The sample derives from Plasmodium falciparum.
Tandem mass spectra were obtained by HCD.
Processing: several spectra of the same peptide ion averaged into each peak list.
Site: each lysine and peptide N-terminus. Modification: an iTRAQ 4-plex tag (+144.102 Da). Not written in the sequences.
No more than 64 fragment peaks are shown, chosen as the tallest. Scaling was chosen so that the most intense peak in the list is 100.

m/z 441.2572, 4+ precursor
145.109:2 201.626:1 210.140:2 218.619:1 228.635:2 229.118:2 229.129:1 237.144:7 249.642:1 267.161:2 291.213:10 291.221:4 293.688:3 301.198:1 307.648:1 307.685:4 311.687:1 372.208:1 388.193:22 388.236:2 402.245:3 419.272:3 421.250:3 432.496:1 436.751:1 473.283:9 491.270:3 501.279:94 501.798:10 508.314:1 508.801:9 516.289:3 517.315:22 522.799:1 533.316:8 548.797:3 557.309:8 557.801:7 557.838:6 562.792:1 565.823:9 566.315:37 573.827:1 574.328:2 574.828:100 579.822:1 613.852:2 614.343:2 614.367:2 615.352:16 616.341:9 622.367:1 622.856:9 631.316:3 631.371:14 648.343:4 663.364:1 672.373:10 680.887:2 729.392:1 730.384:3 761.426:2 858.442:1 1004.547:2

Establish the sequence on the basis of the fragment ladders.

Converting the precursor at m/z 441.2572 (4+) to neutral mass gives 1761.000 Da.

Series: y; read from: C-terminus; start: water plus a proton (19.018):
y1 291.213: +272.195 = K(+144.10)
y2 419.272: +128.059 = Q
y3 533.316: +114.044 = N
y4 648.343: +115.027 = D
y5 761.426: +113.083 = L/I
What is left from the last y ion to MH+: 1000.58 = a stretch that the mass alone does not identify

b ions, from the N-terminus, starting at a proton (1.007):
b2 388.193: +387.186 = a mass that would fit D + Q, or E + N, or G + W, after taking off the terminal +144.10
b3 501.279: +113.086 = L/I
b4 614.367: +113.088 = L/I
b5 729.392: +115.025 = D

b 729.392 plus y 761.426 differs from the neutral mass plus two protons by 272.20 = K(+144.10)

Result: <387.186>LLDKLDNQK, incomplete where a mass is shown. L is written for L/I.

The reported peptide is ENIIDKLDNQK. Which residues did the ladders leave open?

Gap 387.186 -> (itraq4)-EN (387.188)
The peptide's calculated mass is 1761.000 Da.

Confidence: confident, 99%
Marked peaks: 145.109 intact tag, 201.626 y2-NH3²⁺, 210.140 y2²⁺, 229.118 int. ID, 267.161 y3²⁺, 291.213 y1, 372.208 y5-H2O²⁺, 388.193 b2, 388.236 int. DK, 402.245 y2-NH3, 419.272 y2, 421.250 y8³⁺, 436.751 prec-H2O⁴⁺, 473.283 a3, 501.279 b3, 508.314 y6-H2O²⁺, 508.801 y6-NH3²⁺, 516.289 y3-NH3, 517.315 y6²⁺, 533.316 y3, 557.838 b7²⁺, 565.823 y7-H2O²⁺, 566.315 y7-NH3²⁺, 574.828 y7²⁺, 614.367 b4, 615.352 b8²⁺, 616.341 int. DKLD, 622.367 y8-H2O²⁺, 622.856 y8-NH3²⁺, 631.316 y4-NH3, 631.371 y8²⁺, 648.343 y4, 663.364 b9-H2O²⁺, 672.373 b9²⁺, 729.392 b5, 761.426 y5